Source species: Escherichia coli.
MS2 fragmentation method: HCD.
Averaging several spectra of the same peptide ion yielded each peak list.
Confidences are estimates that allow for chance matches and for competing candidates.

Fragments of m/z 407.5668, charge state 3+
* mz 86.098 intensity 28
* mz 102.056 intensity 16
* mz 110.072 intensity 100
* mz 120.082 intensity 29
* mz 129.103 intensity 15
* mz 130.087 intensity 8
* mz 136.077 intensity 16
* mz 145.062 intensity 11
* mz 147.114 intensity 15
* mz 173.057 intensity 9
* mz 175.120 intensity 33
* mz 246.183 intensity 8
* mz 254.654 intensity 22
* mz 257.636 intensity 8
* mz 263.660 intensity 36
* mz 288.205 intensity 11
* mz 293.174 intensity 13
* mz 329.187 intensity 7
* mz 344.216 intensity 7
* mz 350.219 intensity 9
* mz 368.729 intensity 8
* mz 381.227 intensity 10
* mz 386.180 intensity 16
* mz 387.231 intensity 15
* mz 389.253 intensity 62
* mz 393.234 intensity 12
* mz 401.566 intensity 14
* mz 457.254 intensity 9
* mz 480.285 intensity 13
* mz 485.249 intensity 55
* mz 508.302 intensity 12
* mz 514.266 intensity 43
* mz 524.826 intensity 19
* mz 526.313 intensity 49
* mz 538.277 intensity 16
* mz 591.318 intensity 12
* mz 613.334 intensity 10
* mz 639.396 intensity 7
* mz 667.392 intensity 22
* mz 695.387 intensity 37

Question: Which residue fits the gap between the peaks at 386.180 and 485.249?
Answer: The gap is 99.069, which matches valine (V), residue mass 99.068.

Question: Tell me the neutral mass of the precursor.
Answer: 1219.679 Da, i.e. (m/z − 1.00728) × 3.

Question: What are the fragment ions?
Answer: 86.098 -> imm(L/I), 102.056 -> imm(E), 110.072 -> imm(H), 145.062 -> a1, 173.057 -> b1, 175.120 -> y1, 254.654 -> y4-H2O^2+, 263.660 -> y4^2+, 288.205 -> y2, 350.219 -> y9^3+, 368.729 -> y6^2+, 386.180 -> b3, 389.253 -> y3, 401.566 -> parent-H2O^3+, 457.254 -> a4, 485.249 -> b4, 508.302 -> y4-H2O, 524.826 -> y9^2+, 526.313 -> y4, 639.396 -> y5, 667.392 -> a6, 695.387 -> b6

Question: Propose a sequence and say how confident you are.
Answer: (carb)-EGRVPLHTLR (almost certain, 99%)